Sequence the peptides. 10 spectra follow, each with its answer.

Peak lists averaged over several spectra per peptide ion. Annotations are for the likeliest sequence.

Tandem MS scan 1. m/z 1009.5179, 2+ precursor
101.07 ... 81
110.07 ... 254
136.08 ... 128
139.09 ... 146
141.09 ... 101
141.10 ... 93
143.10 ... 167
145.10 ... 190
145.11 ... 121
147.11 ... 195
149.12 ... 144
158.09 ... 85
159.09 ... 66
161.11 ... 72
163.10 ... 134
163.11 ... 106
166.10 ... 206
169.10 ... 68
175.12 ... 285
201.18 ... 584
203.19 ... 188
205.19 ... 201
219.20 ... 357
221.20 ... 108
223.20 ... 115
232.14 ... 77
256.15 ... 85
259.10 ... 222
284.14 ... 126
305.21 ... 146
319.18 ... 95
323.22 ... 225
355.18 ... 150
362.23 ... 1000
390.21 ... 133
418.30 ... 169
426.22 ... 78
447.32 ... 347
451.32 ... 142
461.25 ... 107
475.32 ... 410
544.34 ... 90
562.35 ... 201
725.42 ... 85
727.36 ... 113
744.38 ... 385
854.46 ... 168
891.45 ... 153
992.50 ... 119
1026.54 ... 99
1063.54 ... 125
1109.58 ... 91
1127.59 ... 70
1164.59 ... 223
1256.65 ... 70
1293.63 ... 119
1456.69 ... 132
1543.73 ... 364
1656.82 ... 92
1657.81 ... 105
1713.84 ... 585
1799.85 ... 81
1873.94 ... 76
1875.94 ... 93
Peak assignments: 136.08 [imm Y] | 158.09 [y1-NH3] | 159.09 [imm W] | 175.12 [y1] | 232.14 [y2] | 256.15 [internal-PW-CO] | 284.14 [internal-PW] | 305.21 [tag ion] | 319.18 [y3] | 355.18 [internal-PWA] | 362.23 [b1] | 390.21 [y4] | 426.22 [internal-PWAA] | 447.32 [a2] | 461.25 [y5] | 475.32 [b2] | 544.34 [b3-H2O] | 562.35 [b3] | 725.42 [b4] | 727.36 [y7-NH3] | 744.38 [y7] | 854.46 [b5] | 891.45 [y8] | 992.50 [y9] | 1026.54 [b7] | 1063.54 [y10] | 1109.58 [b8-H2O] | 1127.59 [b8] | 1164.59 [y11] | 1256.65 [b9-H2O] | 1293.63 [y12] | 1456.69 [y13] | 1543.73 [y14] | 1656.82 [y15] | 1657.81 [y15 isotope]
Possible sequences:
  (+304.21)-GISYETATFPWAASGR 99%

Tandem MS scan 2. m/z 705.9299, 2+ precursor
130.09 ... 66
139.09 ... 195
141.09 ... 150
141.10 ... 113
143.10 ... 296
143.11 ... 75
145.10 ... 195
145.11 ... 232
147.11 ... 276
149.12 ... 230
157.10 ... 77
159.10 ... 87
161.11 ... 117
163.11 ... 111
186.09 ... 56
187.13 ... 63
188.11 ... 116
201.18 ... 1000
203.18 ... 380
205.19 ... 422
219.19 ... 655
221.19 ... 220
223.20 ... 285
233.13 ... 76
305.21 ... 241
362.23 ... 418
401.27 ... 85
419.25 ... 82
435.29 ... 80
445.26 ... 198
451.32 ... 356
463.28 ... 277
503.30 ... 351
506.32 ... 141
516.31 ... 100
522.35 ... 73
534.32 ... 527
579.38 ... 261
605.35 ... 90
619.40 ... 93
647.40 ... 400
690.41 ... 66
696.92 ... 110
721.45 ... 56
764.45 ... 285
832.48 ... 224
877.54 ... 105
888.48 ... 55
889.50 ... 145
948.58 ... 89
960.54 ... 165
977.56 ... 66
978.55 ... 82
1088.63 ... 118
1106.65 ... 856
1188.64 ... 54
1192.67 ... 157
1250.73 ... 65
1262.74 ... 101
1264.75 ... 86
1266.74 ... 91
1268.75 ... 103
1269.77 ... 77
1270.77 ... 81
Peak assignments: 305.21 [tag ion] | 362.23 [b1] | 435.29 [a2] | 445.26 [b2-H2O] | 451.32 [y1] | 463.28 [b2] | 506.32 [a3] | 516.31 [b3-H2O] | 522.35 [y2] | 534.32 [b3] | 579.38 [y3] | 619.40 [a4] | 647.40 [b4] | 690.41 [y4-NH3] | 696.92 [precursor-H2O^2] | 764.45 [y5] | 832.48 [b6] | 877.54 [y6] | 889.50 [b7] | 948.58 [y7] | 960.54 [b8]
Possible sequences:
  (+304.21)-GTALGQGAK(+304.21) 99%

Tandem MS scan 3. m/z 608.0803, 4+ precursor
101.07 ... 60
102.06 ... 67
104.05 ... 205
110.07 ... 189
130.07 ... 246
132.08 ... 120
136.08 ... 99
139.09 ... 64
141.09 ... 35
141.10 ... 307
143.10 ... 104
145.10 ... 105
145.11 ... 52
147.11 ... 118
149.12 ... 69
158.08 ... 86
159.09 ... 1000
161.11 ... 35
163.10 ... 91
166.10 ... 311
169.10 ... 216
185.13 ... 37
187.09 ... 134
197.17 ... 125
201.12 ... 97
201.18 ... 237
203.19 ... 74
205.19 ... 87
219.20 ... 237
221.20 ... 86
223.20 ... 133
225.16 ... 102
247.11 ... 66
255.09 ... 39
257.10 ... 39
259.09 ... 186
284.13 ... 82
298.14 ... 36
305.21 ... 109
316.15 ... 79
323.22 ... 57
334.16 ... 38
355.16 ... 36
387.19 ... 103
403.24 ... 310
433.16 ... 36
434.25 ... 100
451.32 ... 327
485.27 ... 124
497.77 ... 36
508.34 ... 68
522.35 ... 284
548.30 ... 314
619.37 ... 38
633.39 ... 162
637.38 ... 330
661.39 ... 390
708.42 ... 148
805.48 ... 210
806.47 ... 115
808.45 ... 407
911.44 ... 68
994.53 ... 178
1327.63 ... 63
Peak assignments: 102.06 [imm E] | 104.05 [imm M] | 141.10 [internal-PA-CO] | 159.09 [imm W] | 169.10 [internal-PA] | 185.13 [internal-LA] | 201.12 [internal-SL] | 284.13 [internal-PAN(+0.98)] | 298.14 [internal-DSL-H2O] | 305.21 [tag ion] | 316.15 [internal-DSL] | 334.16 [internal-FW] | 355.16 [internal-PAN(+0.98)A] | 387.19 [internal-DSLA] | 403.24 [y5^2] | 433.16 [internal-WMD] | 434.25 [b1] | 451.32 [y1] | 522.35 [y2] | 548.30 [b3] | 619.37 [y3-H2O] | 633.39 [a4] | 637.38 [y3] | 661.39 [b4] | 708.42 [y4] | 805.48 [y5] | 808.45 [b5] | 994.53 [b6] | 1327.63 [b9]
Possible sequences:
  (+304.21)-EGGIFWMDSLAIPAN(+0.98)AK(+304.21) 99%

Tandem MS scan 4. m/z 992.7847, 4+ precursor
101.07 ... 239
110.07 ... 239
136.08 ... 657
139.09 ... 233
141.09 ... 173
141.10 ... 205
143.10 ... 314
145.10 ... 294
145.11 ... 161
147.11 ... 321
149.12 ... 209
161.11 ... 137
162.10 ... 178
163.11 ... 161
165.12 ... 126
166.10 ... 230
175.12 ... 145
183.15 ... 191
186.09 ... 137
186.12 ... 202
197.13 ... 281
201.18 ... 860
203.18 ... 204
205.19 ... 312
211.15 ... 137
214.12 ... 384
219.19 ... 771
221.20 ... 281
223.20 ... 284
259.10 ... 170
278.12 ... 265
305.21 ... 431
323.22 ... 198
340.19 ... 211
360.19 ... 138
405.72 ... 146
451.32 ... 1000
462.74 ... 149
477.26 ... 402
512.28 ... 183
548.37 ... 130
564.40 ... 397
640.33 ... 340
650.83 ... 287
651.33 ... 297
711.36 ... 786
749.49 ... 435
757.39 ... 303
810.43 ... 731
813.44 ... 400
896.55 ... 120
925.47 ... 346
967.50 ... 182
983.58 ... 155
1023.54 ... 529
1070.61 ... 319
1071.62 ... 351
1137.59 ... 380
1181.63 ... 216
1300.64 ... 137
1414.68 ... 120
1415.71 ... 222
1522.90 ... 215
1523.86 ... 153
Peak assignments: 101.07 [imm Q] | 136.08 [imm Y] | 305.21 [tag ion] | 340.19 [internal-PLE] | 451.32 [y1] | 477.26 [b2] | 564.40 [y2] | 640.33 [b3] | 711.36 [b4] | 749.49 [y4] | 810.43 [b5] | 896.55 [y5] | 983.58 [y6] | 1023.54 [b7] | 1070.61 [y7] | 1071.62 [y7 isotope] | 1137.59 [b8] | 1300.64 [b9] | 1414.68 [b10] | 1522.90 [y11]
Possible sequences:
  (+304.21)-GDYAVNVNYNVQN(+0.98)AGEK(+304.21)PLEISSFGQLK(+304.21) 90%
  (+304.21)-GDYAVNVNYN(+0.98)VQNAGEK(+304.21)PLEISSFGQLK(+304.21) 10%
Too few site-determining ions to place the modification firmly.

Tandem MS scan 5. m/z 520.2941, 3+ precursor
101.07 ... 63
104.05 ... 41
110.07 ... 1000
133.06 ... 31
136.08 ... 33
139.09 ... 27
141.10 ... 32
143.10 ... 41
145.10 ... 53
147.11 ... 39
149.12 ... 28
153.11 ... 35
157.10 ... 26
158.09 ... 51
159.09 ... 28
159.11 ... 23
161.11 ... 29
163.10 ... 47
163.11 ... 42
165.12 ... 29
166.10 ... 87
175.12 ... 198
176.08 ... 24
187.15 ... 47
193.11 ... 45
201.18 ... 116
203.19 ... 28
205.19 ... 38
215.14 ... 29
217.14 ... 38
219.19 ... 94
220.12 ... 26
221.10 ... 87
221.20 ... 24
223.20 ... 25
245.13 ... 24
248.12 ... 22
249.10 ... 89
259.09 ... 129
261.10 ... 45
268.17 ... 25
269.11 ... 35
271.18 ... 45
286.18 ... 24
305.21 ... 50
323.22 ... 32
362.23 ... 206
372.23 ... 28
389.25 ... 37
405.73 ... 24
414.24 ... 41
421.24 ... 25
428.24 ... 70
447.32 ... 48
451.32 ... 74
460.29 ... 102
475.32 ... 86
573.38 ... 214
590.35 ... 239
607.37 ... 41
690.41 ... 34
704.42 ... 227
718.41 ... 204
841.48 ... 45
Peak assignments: 101.07 [imm Q] | 104.05 [imm M] | 110.07 [imm H] | 158.09 [y1-NH3] | 175.12 [y1] | 187.15 [internal-TL-CO] | 215.14 [internal-TL] | 217.14 [internal-ML-CO] | 245.13 [internal-ML] | 268.17 [internal-LAT-H2O] | 269.11 [internal-HM] | 271.18 [y2-NH3] | 286.18 [internal-LAT] | 305.21 [tag ion] | 362.23 [b1] | 372.23 [y3-NH3] | 389.25 [y3] | 421.24 [y7^2] | 428.24 [b5^2] | 447.32 [a2] | 460.29 [y4] | 475.32 [b2] | 573.38 [y5] | 590.35 [b3] | 690.41 [a4] | 704.42 [y6] | 718.41 [b4] | 841.48 [y7]
Possible sequences:
  (+304.21)-GIDQHMLATLR 99%

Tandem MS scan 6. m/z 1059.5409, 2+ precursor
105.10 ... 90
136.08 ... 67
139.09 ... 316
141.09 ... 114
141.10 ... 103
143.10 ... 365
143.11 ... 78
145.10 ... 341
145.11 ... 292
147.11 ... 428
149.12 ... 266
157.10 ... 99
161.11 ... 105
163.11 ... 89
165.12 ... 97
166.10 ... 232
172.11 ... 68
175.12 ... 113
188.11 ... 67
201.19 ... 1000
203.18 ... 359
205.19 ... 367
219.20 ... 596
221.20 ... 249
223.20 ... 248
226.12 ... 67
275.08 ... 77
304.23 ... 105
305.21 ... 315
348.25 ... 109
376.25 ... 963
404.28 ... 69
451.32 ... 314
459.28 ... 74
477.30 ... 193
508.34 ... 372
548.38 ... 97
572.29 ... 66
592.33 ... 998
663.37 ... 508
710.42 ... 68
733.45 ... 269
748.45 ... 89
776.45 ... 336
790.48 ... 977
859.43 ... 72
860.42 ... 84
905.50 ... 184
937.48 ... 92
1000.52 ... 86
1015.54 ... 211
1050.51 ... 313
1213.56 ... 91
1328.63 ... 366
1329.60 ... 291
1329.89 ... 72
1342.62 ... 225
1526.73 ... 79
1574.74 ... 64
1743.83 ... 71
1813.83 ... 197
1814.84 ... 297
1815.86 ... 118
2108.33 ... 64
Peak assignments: 136.08 [imm Y] | 226.12 [internal-PQ] | 275.08 [internal-C(+57.02)N] | 305.21 [tag ion] | 348.25 [a1] | 376.25 [b1] | 451.32 [y1] | 459.28 [b2-H2O] | 477.30 [b2] | 508.34 [y2] | 592.33 [b3] | 663.37 [b4] | 733.45 [y4] | 748.45 [a5] | 776.45 [b5] | 790.48 [y5] | 905.50 [y6] | 1050.51 [b7] | 1213.56 [b8] | 1328.63 [b9] | 1342.62 [y9] | 1526.73 [y11]
Possible sequences:
  (+304.21)-ATDALC(+57.02)NYDGPQGK(+304.21) 99%

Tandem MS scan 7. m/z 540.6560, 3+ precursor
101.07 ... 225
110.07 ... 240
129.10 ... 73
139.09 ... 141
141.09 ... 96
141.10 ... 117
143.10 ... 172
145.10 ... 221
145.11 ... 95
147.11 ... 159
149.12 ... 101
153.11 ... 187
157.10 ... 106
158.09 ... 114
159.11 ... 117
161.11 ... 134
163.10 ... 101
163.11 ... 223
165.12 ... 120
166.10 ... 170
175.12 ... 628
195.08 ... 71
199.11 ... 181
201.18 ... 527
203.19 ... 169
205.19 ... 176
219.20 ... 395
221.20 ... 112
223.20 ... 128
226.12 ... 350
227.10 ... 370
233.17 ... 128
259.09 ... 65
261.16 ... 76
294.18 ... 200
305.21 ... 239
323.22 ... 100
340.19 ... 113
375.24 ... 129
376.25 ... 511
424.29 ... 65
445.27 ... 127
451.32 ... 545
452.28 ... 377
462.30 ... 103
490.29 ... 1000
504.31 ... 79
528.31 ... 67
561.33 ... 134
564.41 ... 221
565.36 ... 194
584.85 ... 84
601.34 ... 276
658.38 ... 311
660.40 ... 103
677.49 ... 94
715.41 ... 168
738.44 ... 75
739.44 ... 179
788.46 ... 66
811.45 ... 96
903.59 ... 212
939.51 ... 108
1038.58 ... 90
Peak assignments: 101.07 [imm Q] | 158.09 [y1-NH3] | 175.12 [y1] | 305.21 [tag ion] | 375.24 [y3] | 424.29 [a1] | 528.31 [y9^2] | 565.36 [b2] | 584.85 [y10^2] | 601.34 [y5] | 811.45 [y7-NH3] | 939.51 [y8-NH3] | 1038.58 [y9-NH3]
Possible sequences:
  (+304.21)-FIVQARPETVR 99%

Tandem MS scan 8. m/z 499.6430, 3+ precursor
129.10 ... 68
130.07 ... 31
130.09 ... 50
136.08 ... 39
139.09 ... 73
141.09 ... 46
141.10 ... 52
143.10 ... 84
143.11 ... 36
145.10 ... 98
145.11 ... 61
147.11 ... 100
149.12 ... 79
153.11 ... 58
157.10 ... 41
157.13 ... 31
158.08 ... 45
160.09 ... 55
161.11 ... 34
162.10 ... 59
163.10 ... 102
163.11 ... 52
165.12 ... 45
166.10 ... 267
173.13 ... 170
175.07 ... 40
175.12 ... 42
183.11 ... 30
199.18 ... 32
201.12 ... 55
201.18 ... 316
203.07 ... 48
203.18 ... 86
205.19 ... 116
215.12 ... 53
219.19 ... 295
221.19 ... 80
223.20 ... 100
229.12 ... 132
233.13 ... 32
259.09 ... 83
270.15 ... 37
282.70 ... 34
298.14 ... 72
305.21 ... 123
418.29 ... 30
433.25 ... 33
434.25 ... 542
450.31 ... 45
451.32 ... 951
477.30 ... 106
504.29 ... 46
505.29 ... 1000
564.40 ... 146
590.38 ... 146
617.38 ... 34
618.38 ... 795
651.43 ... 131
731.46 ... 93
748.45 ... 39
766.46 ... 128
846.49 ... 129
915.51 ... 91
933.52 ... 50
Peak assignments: 173.13 [internal-SL-CO] | 175.07 [internal-DS-CO] | 183.11 [internal-SL-H2O] | 201.12 [internal-SL] | 203.07 [internal-DS] | 229.12 [internal-LD] | 282.70 [y2^2] | 305.21 [tag ion] | 434.25 [b1] | 451.32 [y1] | 477.30 [a2] | 505.29 [b2] | 564.40 [y2] | 590.38 [a3] | 618.38 [b3] | 651.43 [y3] | 731.46 [b4] | 748.45 [y4-H2O] | 766.46 [y4] | 846.49 [b5] | 915.51 [b6-H2O] | 933.52 [b6]
Possible sequences:
  (+304.21)-EALLDSLK(+304.21) 99%

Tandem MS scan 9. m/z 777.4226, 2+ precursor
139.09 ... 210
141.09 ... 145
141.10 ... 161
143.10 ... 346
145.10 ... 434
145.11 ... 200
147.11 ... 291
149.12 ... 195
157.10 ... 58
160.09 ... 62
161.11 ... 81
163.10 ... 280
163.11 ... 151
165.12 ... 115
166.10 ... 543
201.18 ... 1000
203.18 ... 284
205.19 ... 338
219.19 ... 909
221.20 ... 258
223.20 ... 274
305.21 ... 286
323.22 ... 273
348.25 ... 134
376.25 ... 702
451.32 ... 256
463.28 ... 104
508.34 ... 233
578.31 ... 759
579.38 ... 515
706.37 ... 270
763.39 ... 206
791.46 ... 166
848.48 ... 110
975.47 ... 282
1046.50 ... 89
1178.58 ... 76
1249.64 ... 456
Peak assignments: 305.21 [tag ion] | 348.25 [a1] | 376.25 [b1] | 451.32 [y1] | 463.28 [b2] | 508.34 [y2] | 578.31 [b3] | 579.38 [y3] | 706.37 [b4] | 763.39 [b5] | 791.46 [y5] | 848.48 [y6] | 975.47 [b7] | 1046.50 [b8] | 1178.58 [y9]
Possible sequences:
  (+304.21)-ASDQGPN(+0.98)AGK(+304.21) 99%

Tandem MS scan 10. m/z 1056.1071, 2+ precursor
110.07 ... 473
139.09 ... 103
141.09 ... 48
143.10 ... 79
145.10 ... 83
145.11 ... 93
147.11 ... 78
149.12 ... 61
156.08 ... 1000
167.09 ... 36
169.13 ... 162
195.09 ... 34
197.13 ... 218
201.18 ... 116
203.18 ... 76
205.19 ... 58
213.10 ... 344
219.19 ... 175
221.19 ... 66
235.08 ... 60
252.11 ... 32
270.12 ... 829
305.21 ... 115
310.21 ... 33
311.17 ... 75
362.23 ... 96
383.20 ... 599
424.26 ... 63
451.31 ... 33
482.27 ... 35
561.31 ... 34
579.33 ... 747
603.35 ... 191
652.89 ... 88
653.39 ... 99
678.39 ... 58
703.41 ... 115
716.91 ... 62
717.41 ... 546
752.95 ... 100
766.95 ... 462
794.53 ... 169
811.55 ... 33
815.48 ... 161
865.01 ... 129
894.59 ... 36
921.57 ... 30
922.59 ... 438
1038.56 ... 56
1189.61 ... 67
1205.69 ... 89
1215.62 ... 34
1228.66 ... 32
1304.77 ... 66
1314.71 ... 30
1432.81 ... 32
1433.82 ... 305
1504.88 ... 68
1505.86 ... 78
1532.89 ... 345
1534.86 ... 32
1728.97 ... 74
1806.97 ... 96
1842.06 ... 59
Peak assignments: 110.07 [imm H] | 156.08 [y1] | 169.13 [internal-VP-CO] | 195.09 [y2-H2O] | 197.13 [internal-VP] | 213.10 [y2] | 252.11 [y3-H2O] | 270.12 [y3] | 305.21 [tag ion] | 310.21 [internal-PVI] | 362.23 [b1] | 383.20 [y4] | 424.26 [internal-PVIGG] | 482.27 [y5] | 579.33 [y6] | 652.89 [b7^2] | 653.39 [b7^2 isotope] | 678.39 [y7] | 717.41 [b8^2] | 766.95 [b9^2] | 794.53 [b2] | 815.48 [b10^2] | 865.01 [b11^2] | 894.59 [a3] | 921.57 [b12^2] | 922.59 [b3] | 1189.61 [y12] | 1205.69 [b6] | 1304.77 [b7] | 1433.82 [b8] | 1504.88 [a9] | 1505.86 [a9 isotope] | 1532.89 [b9] | 1728.97 [b11] | 1842.06 [b12]
Possible sequences:
  (+304.21)-GK(+304.21)QPGEVEVPVIGGH 99%

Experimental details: Derived from Escherichia coli. The experiment used HCD for fragmentation.